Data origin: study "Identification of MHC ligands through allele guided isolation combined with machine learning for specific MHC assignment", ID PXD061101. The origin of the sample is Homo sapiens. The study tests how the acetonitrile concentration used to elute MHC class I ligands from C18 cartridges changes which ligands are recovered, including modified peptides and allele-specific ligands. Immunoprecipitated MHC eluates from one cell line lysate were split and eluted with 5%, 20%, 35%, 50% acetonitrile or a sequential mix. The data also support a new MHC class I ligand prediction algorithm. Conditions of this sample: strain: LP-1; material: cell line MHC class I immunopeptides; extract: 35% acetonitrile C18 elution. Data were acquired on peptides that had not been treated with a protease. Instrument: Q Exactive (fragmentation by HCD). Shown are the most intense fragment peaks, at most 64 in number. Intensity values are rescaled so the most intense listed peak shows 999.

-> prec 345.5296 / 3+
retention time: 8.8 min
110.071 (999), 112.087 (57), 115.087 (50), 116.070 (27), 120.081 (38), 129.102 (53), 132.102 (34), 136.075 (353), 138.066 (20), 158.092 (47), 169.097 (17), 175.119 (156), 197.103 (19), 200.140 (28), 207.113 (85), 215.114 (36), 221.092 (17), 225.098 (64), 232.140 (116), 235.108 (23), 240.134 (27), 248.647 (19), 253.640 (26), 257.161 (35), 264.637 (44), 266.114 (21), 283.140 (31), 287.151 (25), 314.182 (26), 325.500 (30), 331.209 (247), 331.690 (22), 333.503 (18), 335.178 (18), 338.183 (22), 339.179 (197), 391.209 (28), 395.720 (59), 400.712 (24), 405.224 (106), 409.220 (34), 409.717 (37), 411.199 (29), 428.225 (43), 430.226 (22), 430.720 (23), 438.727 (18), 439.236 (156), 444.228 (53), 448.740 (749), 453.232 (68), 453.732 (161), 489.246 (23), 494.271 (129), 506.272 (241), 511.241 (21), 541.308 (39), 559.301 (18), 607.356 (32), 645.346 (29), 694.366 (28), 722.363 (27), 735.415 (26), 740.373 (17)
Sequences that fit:
- NGKQIYVGR - confident, 99%
Elemental formula: C45H75N15O13
Monoisotopic mass: 1033.5669 Da
Precursor error: +0.1 ppm
Matched intensity: 26%
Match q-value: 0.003
Precursor neutral mass: 1033.567 Da
Order not shown by the fragments: N1-K3
Peak assignments: 112.087 [immonium R-NH3] | 136.075 [immonium Y] | 158.092 [y1-NH3] | 175.119 [y1] | 215.114 [y2-NH3] | 232.140 [y2] | 283.140 [b3-NH3] | 314.182 [y3-NH3] | 331.209 [y3] | 411.199 [b4-NH3] | 428.225 [b4] | 494.271 [y4] | 541.308 [b5] | 607.356 [y5] | 735.415 [y6]